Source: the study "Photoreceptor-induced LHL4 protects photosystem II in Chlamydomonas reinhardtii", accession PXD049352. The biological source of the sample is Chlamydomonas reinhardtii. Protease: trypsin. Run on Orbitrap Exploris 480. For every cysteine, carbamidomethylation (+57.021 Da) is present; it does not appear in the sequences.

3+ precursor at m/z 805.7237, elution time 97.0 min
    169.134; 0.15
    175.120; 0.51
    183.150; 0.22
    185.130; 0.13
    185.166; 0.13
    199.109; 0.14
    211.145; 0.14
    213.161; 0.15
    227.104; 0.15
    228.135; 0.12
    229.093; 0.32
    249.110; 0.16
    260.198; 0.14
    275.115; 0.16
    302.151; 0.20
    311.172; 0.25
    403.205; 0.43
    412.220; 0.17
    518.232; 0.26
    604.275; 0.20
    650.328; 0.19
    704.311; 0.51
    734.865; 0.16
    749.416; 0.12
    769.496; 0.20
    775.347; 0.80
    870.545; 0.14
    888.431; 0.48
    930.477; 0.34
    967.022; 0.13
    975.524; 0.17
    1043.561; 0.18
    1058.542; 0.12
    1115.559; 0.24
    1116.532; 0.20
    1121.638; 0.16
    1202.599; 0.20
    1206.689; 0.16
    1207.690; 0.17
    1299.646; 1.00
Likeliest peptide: NNLDFPVNMAPSGGLIAWDGNGR (confidence 99%)
PTMs: none; Formula: C105H159N31O33S; Theoretical neutral mass: 2414.1437 Da; Protein match: Ferroxidase-like protein (FOX1, Q8LL91); Species: Chlamydomonas reinhardtii; Precursor neutral mass: 2414.149 Da; Stretches of unproven order: L3-F5, P6-A10, G14-L15, G20-G22
Matched peaks:
    169.134; 0.15 "unknown"
    175.120; 0.51 "y1"
    183.150; 0.22 "unknown"
    185.130; 0.13 "internal IA"
    185.166; 0.13 "unknown"
    199.109; 0.14 "unknown"
    211.145; 0.14 "unknown"
    213.161; 0.15 "unknown"
    227.104; 0.15 "unknown"
    228.135; 0.12 "internal NL"
    229.093; 0.32 "b2"
    249.110; 0.16 "unknown"
    260.198; 0.14 "unknown"
    275.115; 0.16 "unknown"
    302.151; 0.20 "unknown"
    311.172; 0.25 "internal PVN"
    403.205; 0.43 "y4"
    412.220; 0.17 "internal PSGGL"
    518.232; 0.26 "y5"
    604.275; 0.20 "b5"
    650.328; 0.19 "y13^2"
    704.311; 0.51 "y6"
    734.865; 0.16 "unknown"
    749.416; 0.12 "unknown"
    769.496; 0.20 "unknown"
    775.347; 0.80 "y7"
    870.545; 0.14 "unknown"
    888.431; 0.48 "y8"
    930.477; 0.34 "unknown"
    967.022; 0.13 "unknown"
    975.524; 0.17 "unknown"
    1043.561; 0.18 "unknown"
    1058.542; 0.12 "y10"
    1115.559; 0.24 "y11"
    1116.532; 0.20 "unknown"
    1121.638; 0.16 "unknown"
    1202.599; 0.20 "y12"
    1206.689; 0.16 "unknown"
    1207.690; 0.17 "unknown"
    1299.646; 1.00 "y13"